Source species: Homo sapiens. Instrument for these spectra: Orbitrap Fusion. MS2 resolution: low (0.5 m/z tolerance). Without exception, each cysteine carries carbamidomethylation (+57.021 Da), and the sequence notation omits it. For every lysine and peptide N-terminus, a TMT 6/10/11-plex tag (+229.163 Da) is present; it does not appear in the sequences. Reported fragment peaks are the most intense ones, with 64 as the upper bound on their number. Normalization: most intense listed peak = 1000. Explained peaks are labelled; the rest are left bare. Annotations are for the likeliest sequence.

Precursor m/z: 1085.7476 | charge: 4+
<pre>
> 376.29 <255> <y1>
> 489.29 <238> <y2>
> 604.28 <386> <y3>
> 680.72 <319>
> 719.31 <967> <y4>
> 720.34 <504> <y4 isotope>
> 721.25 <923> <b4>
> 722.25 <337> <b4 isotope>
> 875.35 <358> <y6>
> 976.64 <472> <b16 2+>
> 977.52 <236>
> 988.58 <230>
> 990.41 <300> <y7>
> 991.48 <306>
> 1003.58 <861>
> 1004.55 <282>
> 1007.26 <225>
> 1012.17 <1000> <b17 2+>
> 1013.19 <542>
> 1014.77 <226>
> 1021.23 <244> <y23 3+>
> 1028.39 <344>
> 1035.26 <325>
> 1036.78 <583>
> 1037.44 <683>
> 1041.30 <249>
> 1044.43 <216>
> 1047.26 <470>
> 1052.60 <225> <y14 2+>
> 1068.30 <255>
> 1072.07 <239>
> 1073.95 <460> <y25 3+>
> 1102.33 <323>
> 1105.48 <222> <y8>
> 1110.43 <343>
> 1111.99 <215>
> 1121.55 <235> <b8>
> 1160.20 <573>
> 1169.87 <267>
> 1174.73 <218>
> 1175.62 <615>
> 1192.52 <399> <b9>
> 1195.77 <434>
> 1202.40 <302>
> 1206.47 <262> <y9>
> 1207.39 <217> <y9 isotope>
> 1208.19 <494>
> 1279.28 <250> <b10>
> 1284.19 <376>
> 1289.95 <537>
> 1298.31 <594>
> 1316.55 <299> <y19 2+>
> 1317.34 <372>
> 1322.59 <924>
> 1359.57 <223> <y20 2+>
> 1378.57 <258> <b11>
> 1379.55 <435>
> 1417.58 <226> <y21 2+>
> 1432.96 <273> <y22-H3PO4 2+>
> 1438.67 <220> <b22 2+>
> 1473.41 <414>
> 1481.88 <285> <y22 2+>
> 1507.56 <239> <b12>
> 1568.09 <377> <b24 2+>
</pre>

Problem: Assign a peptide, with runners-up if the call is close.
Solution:
1) SFEQPSSEASVEDSNQADVKS[+79.9663]DEETDDGVDDLK: 0.85
2) SFEQPSSEASVEDSNQADVKSDEET[+79.9663]DDGVDDLK: 0.10

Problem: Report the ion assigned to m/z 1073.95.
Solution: Ion: y25 3+. m/z: 1073.95. Corresponds to the last 25 residues (ASVEDSNQADVKSDEETDDGVDDLK), charge 3+.

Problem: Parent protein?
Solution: DmX-like protein 1 (DMXL1, Q9Y485), residues 416 to 448.

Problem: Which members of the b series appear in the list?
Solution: b4, b8, b9, b10, b11, b12, b16, b17, b22 and b24.